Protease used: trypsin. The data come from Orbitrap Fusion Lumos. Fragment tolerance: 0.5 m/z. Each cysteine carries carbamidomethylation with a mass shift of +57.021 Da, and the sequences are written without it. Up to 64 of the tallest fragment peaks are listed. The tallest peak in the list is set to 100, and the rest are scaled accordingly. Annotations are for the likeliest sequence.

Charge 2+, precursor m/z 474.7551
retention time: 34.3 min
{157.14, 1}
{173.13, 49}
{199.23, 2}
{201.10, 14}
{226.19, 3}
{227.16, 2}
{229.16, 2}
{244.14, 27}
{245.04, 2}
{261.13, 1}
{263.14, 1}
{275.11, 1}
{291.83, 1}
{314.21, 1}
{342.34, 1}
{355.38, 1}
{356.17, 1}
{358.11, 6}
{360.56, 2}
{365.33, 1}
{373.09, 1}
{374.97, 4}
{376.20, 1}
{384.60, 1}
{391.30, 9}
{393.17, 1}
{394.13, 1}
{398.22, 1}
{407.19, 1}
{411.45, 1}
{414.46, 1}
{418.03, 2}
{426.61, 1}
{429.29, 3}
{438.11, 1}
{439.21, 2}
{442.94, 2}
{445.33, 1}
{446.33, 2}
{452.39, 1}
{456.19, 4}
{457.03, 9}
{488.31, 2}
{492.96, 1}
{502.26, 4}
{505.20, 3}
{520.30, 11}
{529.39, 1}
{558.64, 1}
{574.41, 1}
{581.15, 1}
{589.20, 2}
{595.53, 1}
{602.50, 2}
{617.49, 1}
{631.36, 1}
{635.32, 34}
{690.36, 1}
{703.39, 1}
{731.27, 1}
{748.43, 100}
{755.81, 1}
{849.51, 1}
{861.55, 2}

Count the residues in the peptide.
8 residues in total.

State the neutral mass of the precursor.
It comes to 947.496 Da, via (m/z − 1.00728) × 2.

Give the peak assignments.
m/z 173.13: a2
m/z 201.10: b2
m/z 226.19: y2-H2O
m/z 244.14: y2
m/z 374.97: y6++
m/z 391.30: y3
m/z 429.29: b4
m/z 502.26: y4-H2O
m/z 520.30: y4
m/z 635.32: y5
m/z 748.43: y6
m/z 861.55: y7

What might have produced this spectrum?
SLLDEFPK [99%]

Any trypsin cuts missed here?
No missed cleavages.

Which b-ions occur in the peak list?
b2 and b4.

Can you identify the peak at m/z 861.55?
Peak at m/z 861.55, assigned y7: the last 7 residues (LLDEFPK), charge 1+.

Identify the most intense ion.
The peak at m/z 748.43 belongs to y6, i.e. the last 6 residues (LDEFPK), charge 1+.